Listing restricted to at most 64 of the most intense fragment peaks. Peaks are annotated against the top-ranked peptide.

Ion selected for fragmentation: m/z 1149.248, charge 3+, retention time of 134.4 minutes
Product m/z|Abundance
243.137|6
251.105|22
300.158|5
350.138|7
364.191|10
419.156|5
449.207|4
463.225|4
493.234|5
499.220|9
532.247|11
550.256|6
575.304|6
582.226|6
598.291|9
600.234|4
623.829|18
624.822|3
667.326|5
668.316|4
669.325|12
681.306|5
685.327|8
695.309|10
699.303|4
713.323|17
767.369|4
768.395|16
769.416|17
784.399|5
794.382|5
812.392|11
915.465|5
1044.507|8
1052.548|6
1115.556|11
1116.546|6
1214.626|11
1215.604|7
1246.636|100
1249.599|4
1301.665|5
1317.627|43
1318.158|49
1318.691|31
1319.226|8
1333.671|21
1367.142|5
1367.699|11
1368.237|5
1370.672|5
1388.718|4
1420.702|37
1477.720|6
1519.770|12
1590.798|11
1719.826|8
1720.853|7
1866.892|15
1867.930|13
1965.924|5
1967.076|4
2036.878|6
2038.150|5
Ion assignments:
y6	769.416
y9	1052.548
y10²⁺	575.304
y11	1246.636
y11²⁺	623.829
y12	1333.671
y12²⁺	667.326
y13	1420.702
y14	1519.770
y15	1590.798
y16	1719.826
y17	1866.892
y25²⁺	1317.627
b2	251.105
b3	364.191
b4	493.234
b5	550.256
b6	713.323
b7	812.392
b5-H2O	532.247
b6-H2O	695.309
b7-H2O	794.382
a6	685.327
IE internal	243.137
IEG internal	300.158
EGY internal	350.138
EGYV internal	449.207
Leading candidate: SYIEGYVPSQADVAVFEAVSSPPPADLC[Carbamidomethyl]HALR
Posterior probability: 99%
Molecular formula: C154H233N39O49S
Theoretical neutral mass: 3444.6660 Da
Bond coverage: 16 of 31
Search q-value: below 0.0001
Protein: Elongation factor 1-beta (EEF1B2, P24534)
Residues: 23-54
Organism: Homo sapiens
Neutral mass: 3444.722 Da

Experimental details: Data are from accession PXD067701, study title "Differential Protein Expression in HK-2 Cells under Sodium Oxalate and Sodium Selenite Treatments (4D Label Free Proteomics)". This sample is of Homo sapiens origin. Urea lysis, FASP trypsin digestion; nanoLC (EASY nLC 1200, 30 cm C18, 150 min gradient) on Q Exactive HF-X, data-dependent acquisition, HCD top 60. Recorded for this sample: strain: HK-2; material: cells; treatment: sodium oxalate. Proteins were cut into peptides with trypsin. Fragmentation was done with HCD.